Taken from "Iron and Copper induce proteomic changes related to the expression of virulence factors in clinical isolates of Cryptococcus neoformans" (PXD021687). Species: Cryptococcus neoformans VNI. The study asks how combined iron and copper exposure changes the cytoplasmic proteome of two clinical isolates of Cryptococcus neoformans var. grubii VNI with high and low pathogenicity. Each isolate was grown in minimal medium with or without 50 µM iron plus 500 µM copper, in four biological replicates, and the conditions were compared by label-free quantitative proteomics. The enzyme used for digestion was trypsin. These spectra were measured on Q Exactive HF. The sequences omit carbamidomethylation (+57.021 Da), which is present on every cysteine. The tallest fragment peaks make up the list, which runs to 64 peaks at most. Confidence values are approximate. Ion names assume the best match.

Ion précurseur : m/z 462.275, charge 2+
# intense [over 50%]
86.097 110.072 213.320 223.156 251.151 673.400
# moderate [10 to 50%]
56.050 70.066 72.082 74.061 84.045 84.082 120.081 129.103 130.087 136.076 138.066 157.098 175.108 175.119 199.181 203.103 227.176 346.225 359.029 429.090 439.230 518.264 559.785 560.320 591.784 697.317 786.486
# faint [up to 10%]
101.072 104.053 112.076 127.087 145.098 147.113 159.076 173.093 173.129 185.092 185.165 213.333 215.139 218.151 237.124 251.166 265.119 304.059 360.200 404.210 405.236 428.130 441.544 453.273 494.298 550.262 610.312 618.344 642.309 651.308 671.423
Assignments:
m/z 175.119: y1
m/z 360.200: y3
m/z 560.320: y5
m/z 673.400: y6
m/z 786.486: y7
m/z 251.151: b2
m/z 346.225: b3-H2O
m/z 223.156: a2
m/z 453.273: precursor-H2O^2
m/z 199.181: int. IL-CO
m/z 227.176: int. IL
m/z 84.045: immonium Q-NH3
m/z 86.097: immonium L/I
m/z 101.072: immonium Q
m/z 110.072: immonium H
Best candidate: HILSLGQR
Certainty: confident, 99%
Elemental formula: C40H70N14O11; Calculated mass: 922.5348 Da; Cleavages seen: 5 of 7; Taxon: Cryptococcus neoformans; Observed mass: 922.535 Da; Order not fixed by the main ion series: S4-L5, G6-Q7